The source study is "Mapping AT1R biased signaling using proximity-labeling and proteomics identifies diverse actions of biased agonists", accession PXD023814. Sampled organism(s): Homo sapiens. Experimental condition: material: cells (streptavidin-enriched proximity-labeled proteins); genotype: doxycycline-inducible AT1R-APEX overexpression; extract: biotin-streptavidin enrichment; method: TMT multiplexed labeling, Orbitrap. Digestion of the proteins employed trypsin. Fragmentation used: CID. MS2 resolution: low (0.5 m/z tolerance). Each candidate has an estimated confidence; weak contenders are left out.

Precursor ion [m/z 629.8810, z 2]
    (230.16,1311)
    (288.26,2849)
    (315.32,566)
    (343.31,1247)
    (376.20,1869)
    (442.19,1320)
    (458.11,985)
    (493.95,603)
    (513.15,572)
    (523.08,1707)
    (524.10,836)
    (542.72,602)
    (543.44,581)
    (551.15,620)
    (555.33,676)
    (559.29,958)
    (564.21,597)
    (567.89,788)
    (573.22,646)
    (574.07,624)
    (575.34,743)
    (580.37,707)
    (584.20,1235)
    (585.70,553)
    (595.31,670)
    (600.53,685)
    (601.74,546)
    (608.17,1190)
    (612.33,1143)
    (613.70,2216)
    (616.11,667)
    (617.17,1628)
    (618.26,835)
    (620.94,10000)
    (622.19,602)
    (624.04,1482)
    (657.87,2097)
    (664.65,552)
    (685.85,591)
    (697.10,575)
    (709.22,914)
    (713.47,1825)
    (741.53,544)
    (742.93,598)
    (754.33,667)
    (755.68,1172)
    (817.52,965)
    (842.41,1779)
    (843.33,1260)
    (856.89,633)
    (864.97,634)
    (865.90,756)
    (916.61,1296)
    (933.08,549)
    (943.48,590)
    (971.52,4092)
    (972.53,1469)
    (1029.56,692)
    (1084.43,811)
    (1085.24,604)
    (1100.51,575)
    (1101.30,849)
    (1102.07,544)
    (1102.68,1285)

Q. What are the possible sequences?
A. (+229.16)-LVTGIEELR, near certain

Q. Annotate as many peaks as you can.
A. 288.26 is y2, 315.32 is a1, 343.31 is b1, 442.19 is b2, 543.44 is b3, 600.53 is b4, 620.94 is parent-18^2, 713.47 is b5, 817.52 is y7, 842.41 is b6, 916.61 is y8, 971.52 is b7, 972.53 is b7 isotope, 1084.43 is b8, 1085.24 is b8 isotope

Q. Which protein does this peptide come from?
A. Coiled-coil domain-containing protein 18 (CCDC18, Q5T9S5), residues 520 to 528.